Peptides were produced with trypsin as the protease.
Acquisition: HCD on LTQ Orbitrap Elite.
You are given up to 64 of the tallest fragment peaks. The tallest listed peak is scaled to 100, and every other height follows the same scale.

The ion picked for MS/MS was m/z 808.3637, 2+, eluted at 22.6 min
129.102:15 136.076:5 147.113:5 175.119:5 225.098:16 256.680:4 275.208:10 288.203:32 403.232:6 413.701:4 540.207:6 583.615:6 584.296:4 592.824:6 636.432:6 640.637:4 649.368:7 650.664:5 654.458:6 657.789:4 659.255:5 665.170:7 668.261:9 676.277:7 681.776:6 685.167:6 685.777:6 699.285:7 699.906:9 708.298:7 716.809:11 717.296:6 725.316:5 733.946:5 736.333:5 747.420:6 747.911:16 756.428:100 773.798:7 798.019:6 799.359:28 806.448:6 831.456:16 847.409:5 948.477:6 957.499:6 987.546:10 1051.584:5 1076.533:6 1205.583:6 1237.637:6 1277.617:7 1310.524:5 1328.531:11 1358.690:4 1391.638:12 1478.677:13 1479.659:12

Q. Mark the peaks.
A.
175.119	y1
225.098	b2
288.203	y2
403.232	y3
540.207	b5
668.261	b6
799.359	p-H2O^2
847.409	y7
948.477	y8
1076.533	y9
1205.583	y10
1310.524	b12-H2O
1328.531	b12
1391.638	y12
1478.677	y13

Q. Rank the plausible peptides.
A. HSDAEQTTLDDDLR
Probability correct: 99%

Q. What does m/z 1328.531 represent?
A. The peak at m/z 1328.531 belongs to b12, i.e. the first 12 residues (HSDAEQTTLDDD), charge 1+.

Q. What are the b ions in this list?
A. b2, b5, b6 and b12.